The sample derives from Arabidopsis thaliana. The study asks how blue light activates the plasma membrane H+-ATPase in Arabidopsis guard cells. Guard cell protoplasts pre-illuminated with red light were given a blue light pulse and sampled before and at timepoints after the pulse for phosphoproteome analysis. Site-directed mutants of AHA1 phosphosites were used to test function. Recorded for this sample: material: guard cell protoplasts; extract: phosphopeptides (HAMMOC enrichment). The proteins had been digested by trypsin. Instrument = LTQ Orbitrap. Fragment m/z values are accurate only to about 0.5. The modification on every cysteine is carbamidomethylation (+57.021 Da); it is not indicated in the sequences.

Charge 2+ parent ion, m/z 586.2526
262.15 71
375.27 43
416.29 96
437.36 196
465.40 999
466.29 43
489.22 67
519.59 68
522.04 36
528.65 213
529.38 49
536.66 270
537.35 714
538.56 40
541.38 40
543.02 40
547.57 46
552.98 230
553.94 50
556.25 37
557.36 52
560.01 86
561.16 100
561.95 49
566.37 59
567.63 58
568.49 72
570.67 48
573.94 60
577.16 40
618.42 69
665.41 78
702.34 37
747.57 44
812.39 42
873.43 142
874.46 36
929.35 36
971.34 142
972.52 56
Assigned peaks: 262.15: y2, 375.27: y3, 437.36: y8-H3PO4++, 489.22: y4, 537.35: p-H3PO4++, 618.42: y5, 812.39: b8-H3PO4, 873.43: y8-H3PO4, 874.46: y8-H3PO4 13C, 971.34: y8, 972.52: y8 13C
Hits: {"SLGS(ph)EENLSR": "confident"}
Elemental formula: C43H75N14O22P | Mass error: -1.0 ppm | Intensity explained: 34% | Observed mass: 1170.491 Da